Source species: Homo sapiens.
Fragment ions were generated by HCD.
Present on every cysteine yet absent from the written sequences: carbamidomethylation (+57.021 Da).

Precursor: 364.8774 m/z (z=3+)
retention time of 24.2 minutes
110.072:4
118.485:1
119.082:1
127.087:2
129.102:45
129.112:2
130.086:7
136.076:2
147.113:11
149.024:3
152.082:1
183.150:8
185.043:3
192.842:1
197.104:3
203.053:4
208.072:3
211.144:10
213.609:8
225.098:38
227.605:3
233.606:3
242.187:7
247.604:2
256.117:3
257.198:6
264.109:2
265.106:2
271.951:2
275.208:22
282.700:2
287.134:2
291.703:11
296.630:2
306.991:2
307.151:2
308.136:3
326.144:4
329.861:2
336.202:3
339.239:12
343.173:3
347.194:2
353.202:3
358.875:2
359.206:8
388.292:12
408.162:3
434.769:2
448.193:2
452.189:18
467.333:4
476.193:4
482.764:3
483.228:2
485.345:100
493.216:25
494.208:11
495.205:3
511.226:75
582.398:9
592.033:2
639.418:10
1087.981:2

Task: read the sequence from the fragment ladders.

The neutral mass of the precursor (m/z 364.8774, 3+) is 1091.610 Da.

y ladder from the C-terminus, baseline water + proton = 19.018:
y1 147.113: +128.095 = K
y2 275.208: +128.095 = K
y3 388.292: +113.084 = L/I
y4 485.345: +97.053 = P
y5 582.398: +97.053 = P
y6 639.418: +57.020 = G
From: last y ion; to: whole peptide (MH+); difference: 453.20 = a gap of unknown composition

The b series is read from the N-terminus and starts from a proton (1.007):
b2 225.098: +224.091 = a gap that could be H + S
b3 326.144: +101.046 = T
b5 511.226: +185.082 = a gap that could be A + N, or G + Q

Across the two ladders, b 326.144 to the complement of y 639.418: 128.06 = Q

Reading, N- to C-terminus: (224.091 Da)TQGPPLKK (unresolved stretches are given as masses). L stands for leucine or isoleucine, which have the same mass.

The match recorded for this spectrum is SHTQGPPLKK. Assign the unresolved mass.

SH accounts for the 224.091 gap (calc. 224.091).
Its calculated mass is 1091.609 Da, and the precursor gives 1091.610.

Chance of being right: 99%
Annotation: {"110.072": "H immonium", "129.102": "y1-H2O", "130.086": "y1-NH3", "147.113": "y1", "183.150": "internal PL-CO", "197.104": "a2", "211.144": "internal PL", "225.098": "b2", "227.605": "b4 2+", "242.187": "internal LK", "247.604": "b5-NH3 2+", "256.117": "b5 2+", "257.198": "y2-H2O", "275.208": "y2", "287.134": "internal TQG", "291.703": "y5 2+", "308.136": "b3-H2O", "326.144": "b3", "339.239": "internal PLK", "358.875": "precursor-H2O 3+", "388.292": "y3", "434.769": "y8 2+", "467.333": "y4-H2O", "483.228": "a5", "485.345": "y4", "493.216": "b5-H2O", "511.226": "b5", "582.398": "y5", "639.418": "y6"}